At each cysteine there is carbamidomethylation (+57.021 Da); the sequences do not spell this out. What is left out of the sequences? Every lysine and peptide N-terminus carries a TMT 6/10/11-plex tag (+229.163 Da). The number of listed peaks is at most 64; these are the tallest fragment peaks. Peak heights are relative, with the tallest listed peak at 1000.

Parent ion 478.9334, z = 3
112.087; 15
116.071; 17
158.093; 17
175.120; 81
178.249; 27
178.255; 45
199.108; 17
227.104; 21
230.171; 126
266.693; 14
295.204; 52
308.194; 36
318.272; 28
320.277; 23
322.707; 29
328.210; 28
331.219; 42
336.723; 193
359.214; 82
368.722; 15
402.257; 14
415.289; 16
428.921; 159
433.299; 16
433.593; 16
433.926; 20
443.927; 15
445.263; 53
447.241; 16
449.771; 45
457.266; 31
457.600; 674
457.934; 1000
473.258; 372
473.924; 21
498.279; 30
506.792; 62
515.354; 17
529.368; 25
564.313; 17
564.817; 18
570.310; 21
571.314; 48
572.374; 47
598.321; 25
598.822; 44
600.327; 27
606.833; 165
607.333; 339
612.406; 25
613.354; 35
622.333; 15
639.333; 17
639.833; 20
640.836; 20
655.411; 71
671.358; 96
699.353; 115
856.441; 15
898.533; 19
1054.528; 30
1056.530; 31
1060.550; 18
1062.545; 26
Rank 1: ENPEM[+15.9949]GKR
Match probability: 99%
Formula: C54[13C]8H105N15[15N]2O19S | Mass error: +5.7 ppm | Backbone bonds with an ion: 7 of 7 | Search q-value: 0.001 | Protein match: Glutamine--tRNA ligase (glnS, B8G0E0) | Residues: 370-377 | Species: Desulfitobacterium hafniense | Stretches of unproven order: none
Ions assigned: 175.120: y1; 266.693: y2++; 295.204: y3++; 368.722: y4++; 359.214: b1; 473.258: b2; 570.310: b3; 699.353: b4; 158.093: y1-NH3; 515.354: y2-NH3; 572.374: y3-NH3; 336.723: y4-CH4SO++; 898.533: y6-CH4SO; 331.219: a1; 445.263: a2; 671.358: a4; 457.600: p-CH4SO+++; 112.087: R-NH3 immonium; 230.171: intact tag; 457.934: p-CH4SO+++ isotope

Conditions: The sample material stems from Desulfitobacterium hafniense DCB-2. Sample conditions: strain: DCB-2; material: cells; extract: OFF-Gel peptide fraction; fraction: 06. Proteolysis was carried out with trypsin. Recorded with HCD fragmentation (instrument: Orbitrap Fusion Lumos).